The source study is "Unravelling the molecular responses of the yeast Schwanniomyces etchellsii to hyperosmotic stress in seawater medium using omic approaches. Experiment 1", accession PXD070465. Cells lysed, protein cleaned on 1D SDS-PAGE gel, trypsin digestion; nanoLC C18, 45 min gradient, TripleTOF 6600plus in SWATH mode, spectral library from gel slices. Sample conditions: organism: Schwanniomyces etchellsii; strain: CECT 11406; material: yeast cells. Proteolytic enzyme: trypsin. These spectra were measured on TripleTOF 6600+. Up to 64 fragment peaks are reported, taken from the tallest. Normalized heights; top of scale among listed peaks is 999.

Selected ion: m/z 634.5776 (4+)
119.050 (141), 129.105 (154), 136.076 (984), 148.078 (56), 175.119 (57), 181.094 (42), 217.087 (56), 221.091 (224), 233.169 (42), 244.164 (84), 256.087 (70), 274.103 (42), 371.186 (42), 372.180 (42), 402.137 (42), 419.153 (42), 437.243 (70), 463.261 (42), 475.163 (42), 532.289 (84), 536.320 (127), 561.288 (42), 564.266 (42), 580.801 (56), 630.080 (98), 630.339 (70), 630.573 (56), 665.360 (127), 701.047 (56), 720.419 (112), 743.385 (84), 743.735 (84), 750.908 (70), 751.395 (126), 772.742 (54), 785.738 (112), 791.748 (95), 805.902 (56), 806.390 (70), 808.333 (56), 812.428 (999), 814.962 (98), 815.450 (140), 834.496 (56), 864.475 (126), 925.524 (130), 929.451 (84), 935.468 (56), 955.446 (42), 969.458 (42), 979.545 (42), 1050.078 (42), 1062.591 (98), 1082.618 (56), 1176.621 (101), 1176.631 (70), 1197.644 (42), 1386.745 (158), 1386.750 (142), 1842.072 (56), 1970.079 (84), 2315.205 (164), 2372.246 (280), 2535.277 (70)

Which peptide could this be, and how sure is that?
YGSEEELVKNPINHLFEVYVR (very strong)

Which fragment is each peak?
812.428: y6+ | 136.076: Y immonium | 2372.246: y20+ | 221.091: b2+ | 2315.205: y19+ | 1386.750: y11+ | 925.524: y7+ | 536.320: y4+ | 665.360: y5+ | 864.475: y14++ | 1176.621: y9+ | 814.962: y13++ | 630.080: parent-H2O++++ | 1062.591: y8+ | 743.385: y18+++ | 1970.079: y16+ | 437.243: y3+ | 750.908: y12++ | 2535.277: parent+ | 175.119: y1+ | 805.902: b14++ | 808.333: b7+ | 274.103: int(GSE) | 372.180: int(EEL) | 419.153: b4-H2O+ | 463.261: y7++ | 1050.078: y17++

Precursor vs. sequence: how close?
Error in ppm: +0.3 (calculated m/z 634.5774).

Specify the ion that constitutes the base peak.
m/z 812.428 represents y6+, namely the last 6 residues (FEVYVR), charge 1+.

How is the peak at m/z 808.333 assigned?
m/z 808.333 is due to b7+, that is, the first 7 residues (YGSEEEL), charge 1+.

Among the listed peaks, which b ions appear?
b2, b7 and b14.